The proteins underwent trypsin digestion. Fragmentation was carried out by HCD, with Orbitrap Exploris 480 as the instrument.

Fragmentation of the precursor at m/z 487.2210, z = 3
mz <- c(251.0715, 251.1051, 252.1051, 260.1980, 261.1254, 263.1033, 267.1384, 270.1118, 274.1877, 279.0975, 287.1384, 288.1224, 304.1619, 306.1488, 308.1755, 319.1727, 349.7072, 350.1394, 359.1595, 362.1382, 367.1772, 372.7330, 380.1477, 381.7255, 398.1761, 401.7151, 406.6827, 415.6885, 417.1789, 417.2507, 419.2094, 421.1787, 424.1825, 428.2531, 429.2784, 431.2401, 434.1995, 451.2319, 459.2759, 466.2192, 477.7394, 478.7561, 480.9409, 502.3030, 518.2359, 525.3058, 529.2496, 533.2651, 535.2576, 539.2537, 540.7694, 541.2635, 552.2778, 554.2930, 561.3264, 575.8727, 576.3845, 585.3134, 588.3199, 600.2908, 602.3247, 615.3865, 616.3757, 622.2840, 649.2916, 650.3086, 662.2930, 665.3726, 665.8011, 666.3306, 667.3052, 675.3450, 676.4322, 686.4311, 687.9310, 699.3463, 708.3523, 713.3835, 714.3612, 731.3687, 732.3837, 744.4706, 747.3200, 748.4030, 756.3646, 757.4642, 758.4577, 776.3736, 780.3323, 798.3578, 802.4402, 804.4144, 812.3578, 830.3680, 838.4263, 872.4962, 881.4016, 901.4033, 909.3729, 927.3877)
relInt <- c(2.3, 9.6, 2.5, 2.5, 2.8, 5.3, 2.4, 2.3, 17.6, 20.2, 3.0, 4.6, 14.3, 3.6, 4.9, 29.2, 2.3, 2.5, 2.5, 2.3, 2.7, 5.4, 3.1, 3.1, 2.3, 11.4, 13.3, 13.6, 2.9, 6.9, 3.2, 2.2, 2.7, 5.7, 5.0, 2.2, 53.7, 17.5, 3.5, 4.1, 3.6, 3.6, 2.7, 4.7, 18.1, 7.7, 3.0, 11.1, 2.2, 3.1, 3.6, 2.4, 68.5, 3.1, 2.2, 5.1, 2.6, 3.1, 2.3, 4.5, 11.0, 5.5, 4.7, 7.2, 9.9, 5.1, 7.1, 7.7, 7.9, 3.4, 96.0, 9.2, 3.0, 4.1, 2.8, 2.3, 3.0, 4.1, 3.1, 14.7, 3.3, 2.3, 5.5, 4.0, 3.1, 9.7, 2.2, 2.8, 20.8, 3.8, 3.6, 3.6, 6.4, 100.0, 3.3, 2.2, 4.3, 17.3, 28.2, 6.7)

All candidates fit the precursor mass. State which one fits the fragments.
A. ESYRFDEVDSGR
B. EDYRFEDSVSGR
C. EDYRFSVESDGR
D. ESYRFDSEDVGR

The peptide is ESYRFDEVDSGR (A). For the b and y ions, the match counts are 8 for A, 2 for B, 2 for C and 3 for D.

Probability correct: 0.99
Marked peaks: y_3 at 319.1727 | y_4 at 434.1995 | y_5 at 533.2651 | y_5^2+ at 267.1384 | y_10^2+ at 622.2840 | y_11^2+ at 665.8011 | b_3 at 380.1477 | b_7 at 927.3877 | y_4-NH3 at 417.1789 | b_3-H2O at 362.1382 | b_4-H2O at 518.2359 | b_6-H2O at 780.3323 | b_7-H2O at 909.3729
Probably co-isolated: AAYDTFER, 2+, precursor 486.72. Ions: y_2 at 304.1619 | y_3 at 451.2319 | y_4 at 552.2778 | y_5 at 667.3052 | y_6 at 830.3680 | y_7 at 901.4033